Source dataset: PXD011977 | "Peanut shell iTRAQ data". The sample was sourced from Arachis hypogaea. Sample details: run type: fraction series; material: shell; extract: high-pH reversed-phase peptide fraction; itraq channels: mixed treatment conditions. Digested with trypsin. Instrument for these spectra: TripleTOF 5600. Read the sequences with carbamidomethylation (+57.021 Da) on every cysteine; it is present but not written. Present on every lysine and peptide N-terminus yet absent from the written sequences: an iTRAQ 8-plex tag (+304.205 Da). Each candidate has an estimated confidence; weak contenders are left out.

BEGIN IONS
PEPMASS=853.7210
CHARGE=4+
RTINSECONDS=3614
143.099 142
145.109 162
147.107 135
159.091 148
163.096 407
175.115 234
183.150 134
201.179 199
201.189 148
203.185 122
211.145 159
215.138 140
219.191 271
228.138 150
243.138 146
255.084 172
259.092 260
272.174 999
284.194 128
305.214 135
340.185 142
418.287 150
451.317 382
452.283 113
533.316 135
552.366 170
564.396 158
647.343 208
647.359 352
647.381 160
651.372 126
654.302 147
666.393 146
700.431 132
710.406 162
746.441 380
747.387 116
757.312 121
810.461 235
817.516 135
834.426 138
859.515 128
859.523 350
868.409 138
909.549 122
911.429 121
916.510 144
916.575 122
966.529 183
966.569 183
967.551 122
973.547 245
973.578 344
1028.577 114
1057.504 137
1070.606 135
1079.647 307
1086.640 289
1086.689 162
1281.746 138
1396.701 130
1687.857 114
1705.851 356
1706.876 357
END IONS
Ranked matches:
* DLNVLNLFDAVIISSEVGYEKPDPR [90%]
Chemical formula: C140[13C]14H247N37[15N]2O47
Mass error: +0.1 ppm
Matched intensity: 28%
Bond coverage: 10 of 24
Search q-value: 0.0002
Residues whose order the peaks leave open: D1-L2, F8-I13, E16-D23
Fragment annotation: [(175.115, "y1"), (272.174, "y2"), (284.194, "int AVI"), (533.316, "b2"), (647.359, "b3"), (746.441, "b4"), (747.387, "y10 2+"), (834.426, "y12 2+"), (859.523, "b5"), (973.547, "b6"), (1028.577, "y6-NH3"), (1086.640, "b7")]